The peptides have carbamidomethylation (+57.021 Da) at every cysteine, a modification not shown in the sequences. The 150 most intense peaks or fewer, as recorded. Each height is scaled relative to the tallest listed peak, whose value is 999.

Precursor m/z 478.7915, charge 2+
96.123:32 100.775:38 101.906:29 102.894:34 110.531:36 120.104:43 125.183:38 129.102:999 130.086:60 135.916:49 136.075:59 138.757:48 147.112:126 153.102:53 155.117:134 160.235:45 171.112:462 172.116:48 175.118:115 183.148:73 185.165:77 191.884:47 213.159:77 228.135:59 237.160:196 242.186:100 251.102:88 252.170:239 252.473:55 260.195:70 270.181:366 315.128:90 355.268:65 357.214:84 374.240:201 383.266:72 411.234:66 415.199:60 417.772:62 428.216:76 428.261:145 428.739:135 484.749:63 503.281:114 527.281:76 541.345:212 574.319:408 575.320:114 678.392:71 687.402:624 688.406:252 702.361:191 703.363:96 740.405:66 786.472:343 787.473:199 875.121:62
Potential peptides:
1) (+42.01)-KVLAENLK (90%)
PTMs: acetylation on the N-terminus; Formula: C43H77N11O13; Monoisotopic mass: 955.5702 Da; Explained intensity: 68%; Bonds covered: 7 of 7; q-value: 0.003; From protein: Large ribosomal subunit protein bL9 (rplI, A5FE75); Residues: 45-52; Species: Flavobacterium johnsoniae; Neutral mass: 955.568 Da; Residues the ladder does not order: none
Peaks accounted for:
  129.102 y1-H2O
  130.086 y1-NH3
  147.112 y1
  171.112 b1
  172.116 b1 iso1
  185.165 internal VL-CO
  213.159 internal VL
  228.135 internal NL
  242.186 a2
  252.170 b2-H2O
  260.195 y2
  270.181 b2
  315.128 internal AEN
  355.268 a3
  357.214 y3-NH3
  374.240 y3
  383.266 b3
  428.216 internal LAEN
  503.281 y4
  574.319 y5
  575.320 y5 iso1
  687.402 y6
  688.406 y6 iso1
  786.472 y7
  787.473 y7 iso1

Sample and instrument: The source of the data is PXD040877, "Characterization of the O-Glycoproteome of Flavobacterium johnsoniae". The sample under study is from Flavobacterium johnsoniae UW101. Conditions of this sample: strain: UW101; extract: SDS-PAGE gel bands, trypsin digest. The protease used was trypsin. The spectra were recorded on Orbitrap Fusion Lumos.